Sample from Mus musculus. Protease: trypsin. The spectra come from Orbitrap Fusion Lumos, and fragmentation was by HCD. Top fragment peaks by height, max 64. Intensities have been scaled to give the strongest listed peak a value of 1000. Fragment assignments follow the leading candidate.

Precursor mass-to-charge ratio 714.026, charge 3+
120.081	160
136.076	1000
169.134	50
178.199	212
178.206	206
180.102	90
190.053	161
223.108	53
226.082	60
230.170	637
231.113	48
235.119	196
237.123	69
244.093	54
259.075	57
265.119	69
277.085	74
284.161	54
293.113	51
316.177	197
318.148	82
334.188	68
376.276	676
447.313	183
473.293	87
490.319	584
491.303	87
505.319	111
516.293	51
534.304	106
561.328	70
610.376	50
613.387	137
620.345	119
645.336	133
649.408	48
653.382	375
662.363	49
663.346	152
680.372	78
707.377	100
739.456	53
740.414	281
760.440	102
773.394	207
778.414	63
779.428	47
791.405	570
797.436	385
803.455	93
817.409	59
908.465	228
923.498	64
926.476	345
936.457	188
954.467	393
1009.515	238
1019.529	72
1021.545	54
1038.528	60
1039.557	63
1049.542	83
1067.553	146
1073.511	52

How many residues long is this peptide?
16 residues long.

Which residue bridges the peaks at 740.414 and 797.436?
Gap 57.022: glycine (G), residue mass 57.021.

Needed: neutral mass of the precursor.
The neutral mass is 2139.056 Da, from (m/z − 1.00728) × 3.

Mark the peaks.
Imm-Y at 136.076, y(1)+ at 376.276, whole tag at 230.170, y(2)+ at 490.319, b(7)+ at 791.405, b(8)+ at 954.467, y(5)+ at 797.436, y(3)+ at 653.382, y(6)+ at 926.476, y(4)+ at 740.414, y(7)-CH4SO+ at 1009.515, y(6)-H2O+ at 908.465, b(7)-H2O+ at 773.394, b(3)-H2O+ at 316.177, b(2)+ at 235.119, b(8)-H2O+ at 936.457, b(6)+ at 663.346, b(9)+ at 1067.553, b(6)-H2O+ at 645.336, b(5)+ at 534.304, y(2)-NH3+ at 473.293, b(9)-H2O+ at 1049.542, M[Oxidation]E internal at 277.085, b(3)+ at 334.188, a(9)+ at 1039.557, M[Oxidation]E-H2O internal at 259.075, PVS internal at 284.161, y(7)+ at 1073.511, b(5)-H2O+ at 516.293, y(5)-H2O+ at 779.428

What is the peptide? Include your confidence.
HPVSLEQYLM[Oxidation]EGSYNK[TMT6plex] (prob. 99%)